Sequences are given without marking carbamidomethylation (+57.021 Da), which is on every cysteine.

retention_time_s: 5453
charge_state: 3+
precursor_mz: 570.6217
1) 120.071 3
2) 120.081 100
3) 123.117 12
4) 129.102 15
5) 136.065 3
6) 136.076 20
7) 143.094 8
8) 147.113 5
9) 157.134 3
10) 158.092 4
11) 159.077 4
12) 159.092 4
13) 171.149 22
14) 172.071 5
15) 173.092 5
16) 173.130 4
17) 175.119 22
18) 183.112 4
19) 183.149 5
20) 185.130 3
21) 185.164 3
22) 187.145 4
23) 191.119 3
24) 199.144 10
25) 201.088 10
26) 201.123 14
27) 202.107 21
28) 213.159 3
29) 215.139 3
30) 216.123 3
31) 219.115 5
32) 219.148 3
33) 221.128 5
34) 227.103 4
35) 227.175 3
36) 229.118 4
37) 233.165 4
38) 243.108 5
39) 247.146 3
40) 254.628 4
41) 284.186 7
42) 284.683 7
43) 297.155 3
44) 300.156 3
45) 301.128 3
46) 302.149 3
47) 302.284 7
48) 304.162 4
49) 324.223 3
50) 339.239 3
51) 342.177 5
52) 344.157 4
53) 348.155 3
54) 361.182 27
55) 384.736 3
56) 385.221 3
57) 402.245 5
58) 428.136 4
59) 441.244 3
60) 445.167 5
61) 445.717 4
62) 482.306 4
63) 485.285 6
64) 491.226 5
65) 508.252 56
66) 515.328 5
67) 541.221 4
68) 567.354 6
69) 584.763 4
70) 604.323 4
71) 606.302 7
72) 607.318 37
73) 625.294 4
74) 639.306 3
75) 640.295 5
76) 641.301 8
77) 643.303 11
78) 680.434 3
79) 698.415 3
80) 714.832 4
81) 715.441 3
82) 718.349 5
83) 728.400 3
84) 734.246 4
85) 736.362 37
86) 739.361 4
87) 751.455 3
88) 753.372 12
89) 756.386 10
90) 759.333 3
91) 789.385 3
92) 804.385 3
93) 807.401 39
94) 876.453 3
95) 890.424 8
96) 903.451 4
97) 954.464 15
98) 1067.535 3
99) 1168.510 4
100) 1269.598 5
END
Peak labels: y1 +R at 175.119 | y2 +E at 304.162 | y3 +G at 361.182 | y4 +F at 508.252 | y4 2+ at 254.628 | y5 +V at 607.318 | y6 +E at 736.362 | y7 +A at 807.401 | y8 +F at 954.464 | y9 +L at 1067.535 | y11 +SD at 1269.598 | b2 +VV at 199.144 | b5 +NGA at 441.244 | b7 +SD at 643.303 | b8 +L at 756.386 | b9 +F at 903.451 | y1-NH3 at 158.092 | y3-NH3 at 344.157 | y4-NH3 at 491.226 | y6-H2O at 718.349 | y7-H2O at 789.385 | b7-H2O at 625.294 | b8-NH3 at 739.361 | a2 at 171.149 | AS internal at 159.077 | NG internal at 172.071 | AE-CO internal at 173.092 | AE internal at 201.088 | DL-CO internal at 201.123 | VF-CO internal at 219.148 | DL internal at 229.118 | NGA internal at 243.108 | VF internal at 247.146 | AEV internal at 300.156 | VNGA internal at 342.177 | FAE internal at 348.155 | immonium F at 120.081
Peptide: VVNGASDLFAEVFGER
Match probability: 99%
PTMs: none
Chemical formula: C76H116N20O25
Error: +0.7 ppm
Explained intensity: 61%
Bonds covered: 11 of 15
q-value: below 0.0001
From protein: Translation Initiation Inhibitor (Esi_0066_0076, D8LRH0)
Residues: 127-142
Species: Ectocarpus siliculosus
Precursor neutral mass: 1708.843 Da

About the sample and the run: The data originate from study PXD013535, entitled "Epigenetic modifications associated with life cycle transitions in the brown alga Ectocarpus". Species of origin: Ectocarpus siliculosus. Experimental condition: strain: Ec32; material: histones from isolated nuclei; extract: acid-extracted histones, SDS-PAGE gel band, protease digest. The proteins had been digested by trypsin. The instrument in this experiment was Q Exactive HF-X; ions were fragmented by HCD.